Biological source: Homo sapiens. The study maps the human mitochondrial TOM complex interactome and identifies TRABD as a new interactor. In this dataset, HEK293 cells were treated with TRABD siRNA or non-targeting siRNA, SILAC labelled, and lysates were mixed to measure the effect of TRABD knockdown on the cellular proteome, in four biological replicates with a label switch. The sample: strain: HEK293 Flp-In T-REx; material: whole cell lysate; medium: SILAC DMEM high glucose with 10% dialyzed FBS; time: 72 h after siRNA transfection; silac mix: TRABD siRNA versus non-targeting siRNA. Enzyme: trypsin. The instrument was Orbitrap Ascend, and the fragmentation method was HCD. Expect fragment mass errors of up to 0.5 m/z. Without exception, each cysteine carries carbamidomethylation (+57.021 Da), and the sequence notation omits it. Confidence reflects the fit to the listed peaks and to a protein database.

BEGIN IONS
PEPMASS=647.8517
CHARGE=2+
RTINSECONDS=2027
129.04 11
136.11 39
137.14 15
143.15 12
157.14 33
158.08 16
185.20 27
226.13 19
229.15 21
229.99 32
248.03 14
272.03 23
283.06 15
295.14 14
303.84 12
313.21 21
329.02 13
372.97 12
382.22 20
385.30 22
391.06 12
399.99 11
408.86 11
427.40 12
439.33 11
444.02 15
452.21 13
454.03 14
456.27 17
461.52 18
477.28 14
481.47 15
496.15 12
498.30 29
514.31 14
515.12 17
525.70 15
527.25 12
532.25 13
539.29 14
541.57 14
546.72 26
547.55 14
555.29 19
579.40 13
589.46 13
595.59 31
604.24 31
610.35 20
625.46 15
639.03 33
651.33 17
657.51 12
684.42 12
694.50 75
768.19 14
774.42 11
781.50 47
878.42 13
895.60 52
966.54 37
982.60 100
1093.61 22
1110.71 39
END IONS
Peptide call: SPQSNSPVLLSR[+10.0083]
Estimated probability: 99%
PTMs: a heavy SILAC label on R12
Precursor error: -2.2 ppm
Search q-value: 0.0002
Protein match: Abasic site processing protein HMCES (HMCES, Q96FZ2)
Organism: Homo sapiens
Neutral mass: 1293.689 Da
Residues the ladder does not order: P7-V8, L10-R12
Fragment assignments: y3+ (385.30), y4+ (498.30), y6+ (694.50), y7+ (781.50), y8+ (895.60), y9+ (982.60), y10+ (1110.71), y11++ (604.24), b3+ (313.21), b5+ (514.31), y5-H2O+ (579.40), b3-H2O+ (295.14), b4-H2O+ (382.22), a2+ (157.14), y1+ or b2+ (185.20), b11-NH3+ or y10-NH3+ (1093.61), parent-H2O++ (639.03)